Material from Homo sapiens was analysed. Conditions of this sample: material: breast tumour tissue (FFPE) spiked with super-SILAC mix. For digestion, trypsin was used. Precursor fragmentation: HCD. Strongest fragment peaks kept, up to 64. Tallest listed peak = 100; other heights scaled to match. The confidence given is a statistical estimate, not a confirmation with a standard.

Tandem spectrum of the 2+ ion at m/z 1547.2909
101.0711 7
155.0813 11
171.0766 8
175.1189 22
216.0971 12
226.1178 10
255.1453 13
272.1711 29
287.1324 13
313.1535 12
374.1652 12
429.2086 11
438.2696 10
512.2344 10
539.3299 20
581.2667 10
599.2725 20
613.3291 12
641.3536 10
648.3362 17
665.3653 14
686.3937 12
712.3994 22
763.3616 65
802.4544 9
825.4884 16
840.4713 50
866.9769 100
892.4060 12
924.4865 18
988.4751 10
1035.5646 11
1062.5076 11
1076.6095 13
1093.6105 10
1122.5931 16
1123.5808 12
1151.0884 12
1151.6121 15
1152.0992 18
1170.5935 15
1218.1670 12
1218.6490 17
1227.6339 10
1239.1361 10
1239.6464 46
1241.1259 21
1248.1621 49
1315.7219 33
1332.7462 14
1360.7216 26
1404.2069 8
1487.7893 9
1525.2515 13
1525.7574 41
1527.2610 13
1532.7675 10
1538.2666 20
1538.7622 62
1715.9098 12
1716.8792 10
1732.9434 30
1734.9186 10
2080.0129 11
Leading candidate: SAQSPGAPPGPGLEDEVATPAAPRPGFPAVPR, 90%
Mods: none | Formula: C137H213N39O43 | Calculated mass: 3092.5679 Da | Precursor error: -0.2 ppm | Cleavages seen: 15 of 31 | Organism: Homo sapiens | Stretches of unproven order: S1-Q3, P5-A7, P11-E14, V17-T19, P20-A22, P23-R24, P25-G26, P28-V30
Interpreted peaks:
101.0711 7 imm(Q)
155.0813 11 internal-PG
171.0766 8 ?
175.1189 22 y1
216.0971 12 internal-QS
226.1178 10 internal-PGA
255.1453 13 y2-NH3
272.1711 29 y2
287.1324 13 b3
313.1535 12 ?
374.1652 12 b4
429.2086 11 ?
438.2696 10 ?
512.2344 10 internal-PGLED
539.3299 20 y5
581.2667 10 b7-H2O
599.2725 20 b7
613.3291 12 ?
641.3536 10 ?
648.3362 17 ?
665.3653 14 ?
686.3937 12 y6
712.3994 22 ?
763.3616 65 ?
802.4544 9 y16^2
825.4884 16 ?
840.4713 50 y8
866.9769 100 y17^2
892.4060 12 ?
924.4865 18 y18^2
988.4751 10 ?
1035.5646 11 ?
1062.5076 11 ?
1076.6095 13 y10-NH3
1093.6105 10 y10
1122.5931 16 y22^2
1123.5808 12 ?
1151.0884 12 y23^2
1151.6121 15 ?
1152.0992 18 ?
1170.5935 15 ?
1218.1670 12 ?
1218.6490 17 ?
1227.6339 10 ?
1239.1361 10 y25-H2O^2
1239.6464 46 y25-NH3^2
1241.1259 21 ?
1248.1621 49 y25^2
1315.7219 33 y13-NH3
1332.7462 14 y13
1360.7216 26 y28^2
1404.2069 8 y29^2
1487.7893 9 y15-NH3
1525.2515 13 ?
1525.7574 41 ?
1527.2610 13 ?
1532.7675 10 ?
1538.2666 20 precursor-H2O^2
1538.7622 62 precursor-NH3^2
1715.9098 12 y17-NH3
1716.8792 10 ?
1732.9434 30 y17
1734.9186 10 ?
2080.0129 11 b23-H2O